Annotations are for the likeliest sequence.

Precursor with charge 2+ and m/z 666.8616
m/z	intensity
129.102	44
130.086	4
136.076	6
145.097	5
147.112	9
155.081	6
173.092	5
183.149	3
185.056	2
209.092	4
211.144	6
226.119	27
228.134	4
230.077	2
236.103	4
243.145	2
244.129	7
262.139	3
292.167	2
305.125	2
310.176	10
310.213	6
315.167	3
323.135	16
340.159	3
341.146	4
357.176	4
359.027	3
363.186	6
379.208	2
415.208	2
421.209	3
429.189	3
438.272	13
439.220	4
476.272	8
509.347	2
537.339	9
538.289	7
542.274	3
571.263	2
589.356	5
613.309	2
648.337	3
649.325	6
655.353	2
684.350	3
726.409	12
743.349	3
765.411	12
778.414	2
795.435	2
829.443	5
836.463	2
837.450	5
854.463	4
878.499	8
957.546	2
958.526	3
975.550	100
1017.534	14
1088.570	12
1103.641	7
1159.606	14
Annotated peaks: 129.102 = y1-18, 130.086 = y1-17, 136.076 = Y immonium, 147.112 = y1, 183.149 = int. PL-28, 211.144 = int. PL, 228.134 = int. VQ, 230.077 = b2, 243.145 = int. NK, 292.167 = y2-18, 310.176 = y2, 310.213 = int. PLV, 340.159 = b3-18, 341.146 = b3-17, 357.176 = int. QVE, 421.209 = y3-18, 438.272 = int. PLVQ, 439.220 = y3, 537.339 = int. PLVQV, 538.289 = y4, 648.337 = y5-18, 649.325 = y5-17, 765.411 = y6, 778.414 = b7-17, 795.435 = b7, 878.499 = y7, 957.546 = y8-18, 958.526 = y8-17, 975.550 = y8, 1103.641 = y9
Candidate peptides:
1. DNKPLVQVEYK, probability 99%
Intensity explained: 60% | Cleavages seen: 8 of 10 | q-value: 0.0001 | Observed mass: 1331.709 Da | Stretches of unproven order: D1-N2, V6-Q7

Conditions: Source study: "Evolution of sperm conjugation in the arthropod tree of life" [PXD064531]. Sample details: organism: Cuerna striata; material: spermatostyles (pooled from several males); extract: SDS-PAGE gel slice, in-gel tryptic digest; fraction: gel slice 3. Cleaved with trypsin. Analysis was carried out on Orbitrap Fusion Lumos.